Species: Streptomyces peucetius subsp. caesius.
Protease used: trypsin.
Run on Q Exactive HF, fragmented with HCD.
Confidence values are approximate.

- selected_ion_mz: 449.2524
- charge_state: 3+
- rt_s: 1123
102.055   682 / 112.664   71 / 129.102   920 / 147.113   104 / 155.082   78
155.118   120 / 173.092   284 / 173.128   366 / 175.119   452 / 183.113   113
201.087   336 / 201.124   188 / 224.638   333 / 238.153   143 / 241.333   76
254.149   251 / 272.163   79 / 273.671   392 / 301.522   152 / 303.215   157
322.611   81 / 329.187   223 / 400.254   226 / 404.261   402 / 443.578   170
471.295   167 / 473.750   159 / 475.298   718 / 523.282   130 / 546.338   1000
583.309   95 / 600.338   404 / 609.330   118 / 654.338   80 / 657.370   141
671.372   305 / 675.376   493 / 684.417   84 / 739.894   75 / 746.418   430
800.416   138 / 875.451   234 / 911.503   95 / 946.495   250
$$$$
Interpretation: KATVAEAEAATKR
Assignment confidence: 99%
PTMs: none | Molecular formula: C56H100N18O20 | Precursor mass error: -0.6 ppm | Bonds covered: 11 of 12 | From protein: Large ribosomal subunit protein bL17 (rplQ, A0ABY6IA28) | Observed mass: 1344.735 Da | Stretches of unproven order: A2-T3
What each peak is: {"Imm-E": 102.055, "internal AT-H2O": 155.082, "internal AT": 173.092, "internal TV-CO": 173.128, "y(1)": 175.119, "b(2)-NH3": 183.113, "internal AE": 201.087, "internal TV": 201.124, "y(4)^2": 238.153, "internal ATV-H2O": 254.149, "internal ATV": 272.163, "y(5)^2": 273.671, "y(2)": 303.215, "y(6)-H2O^2": 329.187, "b(4)": 400.254, "y(3)": 404.261, "precursor-NH3^3": 443.578, "b(5)": 471.295, "y(9)^2": 473.750, "y(4)": 475.298, "y(10)^2": 523.282, "y(5)": 546.338, "b(6)-NH3": 583.309, "b(6)": 600.338, "y(12)^2": 609.330, "b(7)-NH3": 654.338, "y(6)-H2O": 657.370, "b(7)": 671.372, "y(6)": 675.376, "y(7)": 746.418, "b(8)": 800.416, "y(8)": 875.451, "y(9)": 946.495}